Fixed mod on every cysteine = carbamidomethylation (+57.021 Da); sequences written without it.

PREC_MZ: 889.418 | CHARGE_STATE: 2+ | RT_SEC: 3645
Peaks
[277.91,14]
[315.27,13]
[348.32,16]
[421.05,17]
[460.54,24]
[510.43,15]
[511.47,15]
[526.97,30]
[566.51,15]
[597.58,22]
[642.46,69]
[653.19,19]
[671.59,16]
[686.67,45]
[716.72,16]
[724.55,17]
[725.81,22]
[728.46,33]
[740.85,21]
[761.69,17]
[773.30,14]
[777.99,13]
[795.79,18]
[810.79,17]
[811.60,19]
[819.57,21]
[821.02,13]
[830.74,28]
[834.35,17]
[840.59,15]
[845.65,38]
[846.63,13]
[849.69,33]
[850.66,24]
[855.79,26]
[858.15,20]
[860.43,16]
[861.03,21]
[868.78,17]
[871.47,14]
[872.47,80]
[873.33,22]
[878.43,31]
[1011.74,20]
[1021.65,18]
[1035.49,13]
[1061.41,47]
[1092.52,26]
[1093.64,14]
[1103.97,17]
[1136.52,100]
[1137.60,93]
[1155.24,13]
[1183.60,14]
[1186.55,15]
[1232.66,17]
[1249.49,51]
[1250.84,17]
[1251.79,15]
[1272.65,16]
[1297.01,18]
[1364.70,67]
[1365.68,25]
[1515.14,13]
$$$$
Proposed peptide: DGAAVDIDGDYPETLAR
Estimated confidence: near certain, 99%
Explained intensity: 32%
Bond coverage: 8 of 16
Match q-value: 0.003
From protein: Phosphonate ABC transporter substrate-binding protein (E0H31_21360, A0A8G2MNJ0)
Protein positions: 219-235
Residues the ladder does not order: D1-A4, G9-D10, P12-E13, T14-R17
Identified fragments: [(315.27, "b4"), (460.54, "y4"), (511.47, "y9^2+ or b6-H2O"), (642.46, "b7"), (686.67, "y6"), (849.69, "y7"), (1021.65, "y9"), (1092.52, "b11"), (1093.64, "b11 13C"), (1136.52, "y10"), (1232.66, "y11-NH3"), (1249.49, "y11"), (1364.70, "y12"), (1365.68, "y12 13C")]

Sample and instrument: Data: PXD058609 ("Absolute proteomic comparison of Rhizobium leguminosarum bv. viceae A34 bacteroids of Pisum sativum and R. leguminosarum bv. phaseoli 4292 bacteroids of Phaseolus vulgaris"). Conditions of this sample: material: root nodule bacteroids. Digestion of the proteins employed trypsin. Spectra were acquired by CID fragmentation; the instrument was LTQ Orbitrap. MS2 resolution: low (0.5 m/z tolerance).